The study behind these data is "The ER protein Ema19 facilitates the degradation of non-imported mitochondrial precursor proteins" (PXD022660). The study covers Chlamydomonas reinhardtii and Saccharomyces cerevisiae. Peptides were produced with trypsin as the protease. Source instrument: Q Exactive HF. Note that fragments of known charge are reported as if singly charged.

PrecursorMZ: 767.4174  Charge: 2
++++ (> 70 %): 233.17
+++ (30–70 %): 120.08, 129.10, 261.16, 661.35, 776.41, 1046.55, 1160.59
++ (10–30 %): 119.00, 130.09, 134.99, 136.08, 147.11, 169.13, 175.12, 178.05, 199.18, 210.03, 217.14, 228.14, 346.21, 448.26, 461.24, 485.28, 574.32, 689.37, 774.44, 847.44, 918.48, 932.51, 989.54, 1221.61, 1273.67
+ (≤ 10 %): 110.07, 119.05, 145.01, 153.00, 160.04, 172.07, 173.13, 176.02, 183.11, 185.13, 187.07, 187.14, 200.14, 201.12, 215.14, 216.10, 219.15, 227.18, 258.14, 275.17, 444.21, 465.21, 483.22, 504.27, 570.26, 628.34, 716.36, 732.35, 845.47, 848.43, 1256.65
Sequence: FILNGGSAISIDAQK - confident, 99%
Explained intensity: 65%
Bonds covered: 13 of 14
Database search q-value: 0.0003
Species: Saccharomyces cerevisiae
Measured neutral mass: 1532.820 Da
Residues the ladder does not order: F1-I2
Annotation:
F immonium: 120.08
y1-H2O: 129.10
y1-NH3: 130.09
y1: 147.11
int NG: 172.07
int IS-CO: 173.13
int IS-H2O: 183.11
int AI: 185.13
int DA: 187.07
int IL-CO: 199.18
int LN-CO: 200.14
int IS: 201.12
int GSA: 216.10
int IL: 227.18
int LN: 228.14
a2: 233.17
y2-NH3: 258.14
b2: 261.16
y2: 275.17
y3: 346.21
y4-NH3: 444.21
y4: 461.24
y5: 574.32
y13-H2O 2+: 628.34
y6: 661.35
b7: 689.37
y7: 774.44
y8: 845.47
y9: 932.51
y10: 989.54
y11: 1046.55
y12: 1160.59
y13-NH3: 1256.65
y13: 1273.67